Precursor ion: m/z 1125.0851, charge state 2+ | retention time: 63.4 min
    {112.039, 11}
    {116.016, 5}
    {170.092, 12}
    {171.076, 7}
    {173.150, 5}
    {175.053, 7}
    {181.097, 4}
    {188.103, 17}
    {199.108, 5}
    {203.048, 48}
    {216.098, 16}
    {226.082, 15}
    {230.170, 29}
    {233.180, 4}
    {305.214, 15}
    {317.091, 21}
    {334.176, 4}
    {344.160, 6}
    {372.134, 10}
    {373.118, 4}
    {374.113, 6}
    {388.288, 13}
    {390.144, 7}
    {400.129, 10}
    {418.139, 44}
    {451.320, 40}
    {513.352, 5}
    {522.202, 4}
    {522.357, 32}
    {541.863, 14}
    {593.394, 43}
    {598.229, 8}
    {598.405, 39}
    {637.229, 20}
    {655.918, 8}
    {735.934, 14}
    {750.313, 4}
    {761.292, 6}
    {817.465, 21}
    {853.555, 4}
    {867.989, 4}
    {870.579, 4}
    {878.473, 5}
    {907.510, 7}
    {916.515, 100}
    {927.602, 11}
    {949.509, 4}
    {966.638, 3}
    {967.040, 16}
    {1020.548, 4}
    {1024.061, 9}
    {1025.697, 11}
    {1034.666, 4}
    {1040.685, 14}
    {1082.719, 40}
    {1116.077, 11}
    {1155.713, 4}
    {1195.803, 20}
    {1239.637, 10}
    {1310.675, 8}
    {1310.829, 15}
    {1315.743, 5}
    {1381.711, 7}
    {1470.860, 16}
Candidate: [+42.0106]-C[+57.0215]NTPTYC[+57.0215]DLGK[+304.2071]AAK[+304.2071]
Conf.: 0.99
Modifications: acetylation on the N-terminus, carbamidomethylation on C1, carbamidomethylation on C7, a TMTpro tag on K11 and a TMTpro tag on K14
Formula: C84[13C]14H159N21[15N]4O30S2
Share of listed intensity explained: 70%
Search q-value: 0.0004
From protein: Non-selective voltage-gated ion channel VDAC3 (Vdac3, Q60931)
Protein positions: 2-15
Organism: Mus musculus
Measured neutral mass: 2248.156 Da
Residues whose order the peaks leave open: none
Peak annotations: a1 (175.053) | int TP-H2O (181.097) | int NT-CO (188.103) | int TP (199.108) | b1 (203.048) | int NT (216.098) | intact tag (305.214) | b2 (317.091) | a3 (390.144) | b3-H2O (400.129) | b3 (418.139) | y1 (451.320) | int PTYC[+57.0215] (522.202) | y2 (522.357) | y3 (593.394) | b5-H2O (598.229) | int PTYC[+57.0215]D (637.229) | y7^2+ (655.918) | y8^2+ (735.934) | int PTYC[+57.0215]DL (750.313) | b6-H2O (761.292) | y9^2+ (817.465) | y10^2+ (867.989) | y11-H2O^2+ (907.510) | y11^2+ (916.515) | y12^2+ (967.040) | y13^2+ (1024.061) | y4 (1025.697) | y5 (1082.719) | precursor-H2O^2+ (1116.077) | y6 (1195.803) | y7 (1310.829) | y8 (1470.860)

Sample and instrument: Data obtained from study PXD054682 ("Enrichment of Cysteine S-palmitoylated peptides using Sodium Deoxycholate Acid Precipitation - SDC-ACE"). The study's record names Acyrthosiphon pisum and Mus musculus. The study introduces SDC-ACE, an enrichment method for S-palmitoylated peptides based on their co-precipitation with sodium deoxycholate under acidic conditions. It is applied to mouse brain, to six mouse tissues compared by TMTpro labelling, and to brains of diabetic db/db mice versus wild type. The enzyme used for digestion was trypsin. Fragmentation was carried out by HCD.